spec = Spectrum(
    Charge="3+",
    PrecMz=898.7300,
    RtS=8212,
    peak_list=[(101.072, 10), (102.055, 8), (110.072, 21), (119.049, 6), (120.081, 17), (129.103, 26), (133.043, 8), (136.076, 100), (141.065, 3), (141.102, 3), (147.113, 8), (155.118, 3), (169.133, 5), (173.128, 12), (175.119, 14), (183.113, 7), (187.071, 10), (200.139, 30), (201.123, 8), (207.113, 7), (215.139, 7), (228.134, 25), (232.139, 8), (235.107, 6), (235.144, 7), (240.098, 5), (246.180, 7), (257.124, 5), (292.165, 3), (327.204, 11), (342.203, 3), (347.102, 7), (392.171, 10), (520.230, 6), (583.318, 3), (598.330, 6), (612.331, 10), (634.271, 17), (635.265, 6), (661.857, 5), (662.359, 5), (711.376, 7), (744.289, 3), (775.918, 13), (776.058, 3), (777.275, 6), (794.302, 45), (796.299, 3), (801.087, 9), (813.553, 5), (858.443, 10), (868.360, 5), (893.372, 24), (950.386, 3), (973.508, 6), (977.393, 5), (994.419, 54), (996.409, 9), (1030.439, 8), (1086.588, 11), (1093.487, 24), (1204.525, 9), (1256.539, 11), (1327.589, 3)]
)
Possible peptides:
#1 NIVQQQFC(cam)GEYAYVTVC(cam)NQC(cam)GR	0.99
Chemical formula: C113H172N34O37S3
Error: -3.8 ppm
Species: Homo sapiens
Residues the ladder does not order: N1-I2, C8-Y11
Matched peaks:
  101.072 immonium Q
  102.055 immonium E
  120.081 immonium F
  133.043 immonium C(cam)
  136.076 immonium Y
  173.128 VT-CO internal
  175.119 y1
  183.113 VT-H2O internal
  187.071 GE internal
  200.139 a2
  201.123 VT internal
  207.113 YA-CO internal
  228.134 b2
  232.139 y2
  235.107 YA internal
  257.124 QQ internal
  327.204 b3
  347.102 C(cam)GE internal
  392.171 y3
  520.230 y4
  583.318 b5
  634.271 y5
  711.376 b6
  777.275 y6-NH3
  794.302 y6
  858.443 b7
  893.372 y7
  977.393 y8-NH3
  994.419 y8
  1093.487 y9
  1256.539 y10
  1327.589 y11

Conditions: The sample was sourced from Homo sapiens. Sample conditions: material: peripheral blood mononuclear cells; treatment: untreated control; extract: nuclear proteins; method: Q Exactive LC-MS/MS. Proteins were cut into peptides with trypsin. Fragmentation type: HCD.